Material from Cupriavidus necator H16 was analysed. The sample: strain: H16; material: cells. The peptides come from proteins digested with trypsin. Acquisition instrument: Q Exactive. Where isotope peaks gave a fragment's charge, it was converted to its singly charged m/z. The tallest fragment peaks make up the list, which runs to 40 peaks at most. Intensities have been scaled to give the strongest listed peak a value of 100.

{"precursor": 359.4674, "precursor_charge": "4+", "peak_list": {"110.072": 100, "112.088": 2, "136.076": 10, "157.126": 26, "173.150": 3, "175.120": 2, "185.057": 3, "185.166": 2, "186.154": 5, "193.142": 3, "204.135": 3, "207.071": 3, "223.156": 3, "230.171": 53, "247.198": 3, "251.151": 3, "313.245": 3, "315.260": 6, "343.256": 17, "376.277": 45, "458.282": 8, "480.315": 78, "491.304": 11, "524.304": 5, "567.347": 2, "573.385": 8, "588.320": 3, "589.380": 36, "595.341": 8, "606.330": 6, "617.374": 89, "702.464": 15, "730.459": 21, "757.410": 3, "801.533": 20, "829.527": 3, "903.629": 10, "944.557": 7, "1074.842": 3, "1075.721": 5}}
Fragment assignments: 376.277 [y_1+ +K(tmt)] | 491.304 [y_2+ +D] | 606.330 [y_3+ +D] | 343.256 [b_1+ +(tmt)-L] | 480.315 [b_2+ +H] | 617.374 [b_3+ +H] | 730.459 [b_4+ +L] | 829.527 [b_5+ +V] | 944.557 [b_6+ +D] | 588.320 [y_3-H2O+] | 315.260 [a_1+] | 589.380 [a_3+] | 702.464 [a_4+] | 801.533 [a_5+] | 223.156 [int. HL-CO] | 251.151 [int. HL] | 110.072 [H immonium] | 230.171 [whole tag]
Best match: (tmt)-LHHLVDDK(tmt), probability 0.99
Molecular formula: C59[13C]8H109N15[15N]2O17
Theoretical neutral mass: 1433.8396 Da
Precursor mass error: +0.6 ppm
Share of listed intensity explained: 81%
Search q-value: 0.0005
Protein's organism: Cupriavidus necator
Precursor neutral mass: 1433.840 Da
Residues the ladder does not order: none